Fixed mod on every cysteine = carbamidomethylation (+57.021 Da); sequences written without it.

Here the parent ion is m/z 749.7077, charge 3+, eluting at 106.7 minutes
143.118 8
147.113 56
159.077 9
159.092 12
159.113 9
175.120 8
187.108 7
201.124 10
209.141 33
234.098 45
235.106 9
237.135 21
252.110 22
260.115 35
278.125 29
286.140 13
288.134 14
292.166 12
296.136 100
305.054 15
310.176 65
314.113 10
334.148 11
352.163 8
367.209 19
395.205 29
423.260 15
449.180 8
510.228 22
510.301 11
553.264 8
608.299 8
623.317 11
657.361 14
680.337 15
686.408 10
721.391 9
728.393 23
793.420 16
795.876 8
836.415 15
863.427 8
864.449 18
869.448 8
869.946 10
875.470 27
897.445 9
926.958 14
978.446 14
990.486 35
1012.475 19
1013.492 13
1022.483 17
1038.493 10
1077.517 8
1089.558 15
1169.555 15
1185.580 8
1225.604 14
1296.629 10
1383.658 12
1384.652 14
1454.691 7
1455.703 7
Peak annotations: 147.113 y1 | 159.077 b2 | 201.124 int. SL | 209.141 int. HV-CO | 235.106 int. FS | 237.135 int. HV | 278.125 b3-H2O | 286.140 int. DLG | 292.166 y2-H2O | 296.136 b3 | 310.176 y2 | 352.163 int. HVD | 367.209 a4 | 395.205 b4 | 423.260 y3 | 510.228 b5 | 623.317 b6 | 657.361 y5 | 680.337 b7 | 728.393 y6 | 793.420 b8 | 795.876 b16 2+ | 864.449 b9 | 869.448 y16 2+ | 869.946 y16 2+ M+1 | 875.470 y7 | 926.958 y17 2+ | 1012.475 y8 | 1225.604 y10 | 1296.629 y11 | 1383.658 y12 | 1384.652 y12 M+1 | 1454.691 y13 | 1455.703 y13 M+1
Peptide: GTHVDLGLASANVDFAFSLYK, carrying a sodium ion in place of a proton (+21.982 Da) at an undetermined site, high, 90%
Protein: Alpha-1-antichymotrypsin (SERPINA3, P01011) | Position in protein: 42-62 | Species: Homo sapiens | Measured neutral mass: 2246.101 Da

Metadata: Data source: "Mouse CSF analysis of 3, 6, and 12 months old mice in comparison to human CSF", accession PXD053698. Species listed for the study: Homo sapiens and Mus musculus. Conditions of this sample: clinical group: no history of neurological disease; material: cerebrospinal fluid. Digestion enzyme: trypsin. Measured on Q Exactive (HCD).